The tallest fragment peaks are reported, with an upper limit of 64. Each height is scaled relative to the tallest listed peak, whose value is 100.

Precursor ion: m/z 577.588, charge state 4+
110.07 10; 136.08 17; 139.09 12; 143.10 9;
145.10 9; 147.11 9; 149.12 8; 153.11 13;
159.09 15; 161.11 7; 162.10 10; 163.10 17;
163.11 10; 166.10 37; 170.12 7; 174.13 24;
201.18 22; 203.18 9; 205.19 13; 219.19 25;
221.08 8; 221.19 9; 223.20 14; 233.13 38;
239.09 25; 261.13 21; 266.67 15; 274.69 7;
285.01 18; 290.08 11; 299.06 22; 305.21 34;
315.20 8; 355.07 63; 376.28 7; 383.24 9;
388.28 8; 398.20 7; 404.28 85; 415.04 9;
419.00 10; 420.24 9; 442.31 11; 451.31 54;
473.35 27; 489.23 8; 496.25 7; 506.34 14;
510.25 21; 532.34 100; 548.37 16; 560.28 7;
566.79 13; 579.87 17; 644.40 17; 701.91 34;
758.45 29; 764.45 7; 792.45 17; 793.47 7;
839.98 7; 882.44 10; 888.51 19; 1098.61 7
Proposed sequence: [+304.2054]-VQPYLDEFQK[+304.2054]K[+304.2054] (almost certain, 99%)
Modifications: an iTRAQ 8-plex tag on the N-terminus, an iTRAQ 8-plex tag on K10 and an iTRAQ 8-plex tag on K11
Monoisotopic mass: 2306.3402 Da
Source protein: Apolipoprotein A-I (APOA1, P15497)
Protein positions: 120-130
Measured neutral mass: 2306.323 Da
Order not fixed by the main ion series: none
Interpreted peaks:
136.08 Y immonium
305.21 cleaved tag
376.28 a1
404.28 b1
442.31 y2 2+
451.31 y1
489.23 int(PYLD)
506.34 y3 2+
532.34 b2
579.87 y4 2+
644.40 y5 2+
701.91 y6 2+
758.45 y7 2+
792.45 b4
839.98 y8 2+
888.51 y9 2+

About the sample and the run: The sample derives from Bos taurus. The study examines how infection with the liver fluke Fasciola gigantica changes the serum proteome of water buffaloes, in search of diagnostic biomarkers. Infected and mock-infected buffaloes were sampled at 3, 42 and 70 days post-infection, and pooled serum samples were compared by iTRAQ 8-plex labelling. Selected proteins were then validated by PRM. Experimental condition: material: serum; extract: abundant protein depletion (ProteoMiner), tryptic peptides. Cleaved with trypsin. The instrument in this experiment was LTQ Orbitrap; ions were fragmented by HCD.